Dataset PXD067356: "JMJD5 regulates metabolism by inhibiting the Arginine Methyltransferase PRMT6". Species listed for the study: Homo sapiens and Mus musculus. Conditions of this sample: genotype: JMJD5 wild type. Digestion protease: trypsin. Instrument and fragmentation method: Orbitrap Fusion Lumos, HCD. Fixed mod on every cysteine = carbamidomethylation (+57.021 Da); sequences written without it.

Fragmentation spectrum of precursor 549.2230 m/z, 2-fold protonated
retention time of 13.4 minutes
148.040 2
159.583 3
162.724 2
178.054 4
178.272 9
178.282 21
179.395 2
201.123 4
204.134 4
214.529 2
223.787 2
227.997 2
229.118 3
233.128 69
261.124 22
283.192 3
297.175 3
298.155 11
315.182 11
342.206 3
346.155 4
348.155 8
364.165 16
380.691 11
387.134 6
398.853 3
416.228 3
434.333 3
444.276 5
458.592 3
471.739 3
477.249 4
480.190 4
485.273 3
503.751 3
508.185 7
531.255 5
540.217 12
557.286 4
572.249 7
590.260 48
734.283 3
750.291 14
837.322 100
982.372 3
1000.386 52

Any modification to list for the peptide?
No modifications to list.

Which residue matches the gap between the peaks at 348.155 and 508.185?
Between the peaks lies a gap of 160.030, matching cysteine (C) with carbamidomethylation, for which the residue mass is 160.031.

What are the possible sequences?
PYSCPECGK (0.99)

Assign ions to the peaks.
[(204.134, "y2"), (233.128, "a2"), (261.124, "b2"), (346.155, "y3-H2O"), (348.155, "b3"), (364.165, "y3"), (387.134, "int. CPE"), (480.190, "a4"), (508.185, "b4"), (540.217, "parent-H2O++"), (572.249, "y5-H2O"), (590.260, "y5"), (734.283, "b6"), (750.291, "y6"), (837.322, "y7"), (982.372, "y8-H2O"), (1000.386, "y8")]

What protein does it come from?
Zinc finger protein 282 (ZNF282, Q9UDV7, Homo sapiens), residues 517 to 525 (not unique: other genes encoding it, 4).